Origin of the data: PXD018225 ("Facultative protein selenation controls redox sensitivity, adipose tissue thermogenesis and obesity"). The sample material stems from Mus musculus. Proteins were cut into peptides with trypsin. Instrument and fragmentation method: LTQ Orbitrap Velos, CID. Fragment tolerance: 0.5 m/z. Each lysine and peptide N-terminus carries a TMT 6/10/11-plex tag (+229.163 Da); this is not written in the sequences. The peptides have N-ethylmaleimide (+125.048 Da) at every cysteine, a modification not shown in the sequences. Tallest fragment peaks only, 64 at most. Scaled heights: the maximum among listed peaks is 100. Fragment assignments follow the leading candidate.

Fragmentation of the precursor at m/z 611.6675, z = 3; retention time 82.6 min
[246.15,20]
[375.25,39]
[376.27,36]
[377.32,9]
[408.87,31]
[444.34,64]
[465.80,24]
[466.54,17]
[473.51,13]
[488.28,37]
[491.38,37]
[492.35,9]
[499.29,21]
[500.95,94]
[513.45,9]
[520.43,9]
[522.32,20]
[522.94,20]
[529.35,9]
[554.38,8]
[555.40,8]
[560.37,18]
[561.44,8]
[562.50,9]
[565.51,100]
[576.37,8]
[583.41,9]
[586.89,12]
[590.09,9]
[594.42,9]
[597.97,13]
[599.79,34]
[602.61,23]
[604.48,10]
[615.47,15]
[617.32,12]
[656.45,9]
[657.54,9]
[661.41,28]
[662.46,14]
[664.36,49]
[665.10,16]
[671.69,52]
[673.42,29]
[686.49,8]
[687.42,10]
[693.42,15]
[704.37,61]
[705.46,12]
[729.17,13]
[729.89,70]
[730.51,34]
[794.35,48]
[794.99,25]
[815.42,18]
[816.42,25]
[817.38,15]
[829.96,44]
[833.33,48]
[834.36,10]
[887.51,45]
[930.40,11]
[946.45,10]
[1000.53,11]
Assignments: {"246.15": "y2", "375.25": "y3", "444.34": "b7 2+", "488.28": "y4", "500.95": "b8 2+", "529.35": "b3", "565.51": "b9 2+", "599.79": "b10-H2O 2+", "617.32": "y5", "664.36": "b11-H2O 2+", "673.42": "b11 2+", "687.42": "b5", "704.37": "y6", "705.46": "y6 isotope", "729.89": "b12 2+", "794.35": "b13 2+", "816.42": "b6", "817.38": "b6 isotope", "829.96": "b14 2+", "833.33": "y7", "834.36": "y7 isotope", "887.51": "b7", "946.45": "y8", "1000.53": "b8 or y9-NH3"}
Top hit: LSVSAEALESELEAR (confidence 0.99)
Molecular formula: C75[13C]4H134N19[15N]O29
Calculated mass: 1831.9730 Da
Precursor mass error: +4.2 ppm
Explained intensity: 57%
Cleavages seen: 11 of 14
Protein match: Leucine-rich repeat-containing protein 58 (Lrrc58, Q3UGP9)
Position in protein: 16-30
Neutral mass: 1831.981 Da
Order taken from the database: L1-V3, S4-A5